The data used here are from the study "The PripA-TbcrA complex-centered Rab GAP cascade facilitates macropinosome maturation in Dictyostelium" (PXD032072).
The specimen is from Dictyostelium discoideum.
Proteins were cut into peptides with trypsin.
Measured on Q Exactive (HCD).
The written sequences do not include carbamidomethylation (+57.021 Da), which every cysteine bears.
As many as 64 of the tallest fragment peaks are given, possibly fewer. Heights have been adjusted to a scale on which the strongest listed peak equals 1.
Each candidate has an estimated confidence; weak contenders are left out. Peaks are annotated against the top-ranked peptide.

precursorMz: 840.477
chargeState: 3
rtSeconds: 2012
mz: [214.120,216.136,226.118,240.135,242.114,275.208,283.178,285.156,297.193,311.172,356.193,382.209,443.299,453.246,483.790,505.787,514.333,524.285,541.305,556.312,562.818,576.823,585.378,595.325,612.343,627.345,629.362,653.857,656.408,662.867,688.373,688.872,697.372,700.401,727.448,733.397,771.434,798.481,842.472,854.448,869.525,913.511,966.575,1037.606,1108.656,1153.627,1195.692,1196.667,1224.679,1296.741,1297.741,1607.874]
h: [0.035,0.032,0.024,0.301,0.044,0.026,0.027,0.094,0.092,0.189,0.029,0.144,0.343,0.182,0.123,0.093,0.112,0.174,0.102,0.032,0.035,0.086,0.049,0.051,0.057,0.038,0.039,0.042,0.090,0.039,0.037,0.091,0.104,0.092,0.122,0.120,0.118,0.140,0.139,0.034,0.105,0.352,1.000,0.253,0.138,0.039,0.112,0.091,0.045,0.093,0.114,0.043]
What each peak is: [(966.58, "y11"), (913.51, "b11"), (443.30, "y4"), (240.14, "int AAP"), (1037.61, "y12"), (311.17, "int AAAP"), (453.25, "int PAAAAA"), (382.21, "int PAAAA"), (798.48, "y9"), (842.47, "b10"), (1108.66, "y13"), (483.79, "y11²⁺"), (727.45, "y8"), (733.40, "b18-NH3²⁺"), (771.43, "b9"), (1297.74, "y15 iso1"), (514.33, "y5"), (1195.69, "y14"), (869.53, "y10"), (697.37, "b17-H2O²⁺"), (541.31, "b13²⁺"), (285.16, "int AAAA"), (1296.74, "y15"), (505.79, "b12²⁺"), (700.40, "b8"), (297.19, "b3-H2O"), (656.41, "y7"), (576.82, "b14²⁺"), (612.34, "b15²⁺"), (585.38, "y6"), (653.86, "b16-H2O²⁺"), (662.87, "b16²⁺"), (629.36, "b7"), (214.12, "int AAA"), (216.14, "b2"), (275.21, "y2")]
Ranking:
  SKVGSVAAAAAPAAATSAAPAAAAAAPAKK, 0.99
Theoretical neutral mass: 2518.3867 Da | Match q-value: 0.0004 | Source protein: Large ribosomal subunit protein P2 (rplp2, P22683) | Location: 58-87 | Neutral mass: 2518.409 Da | Residues the ladder does not order: S1-K2, V3-A7, P27-A28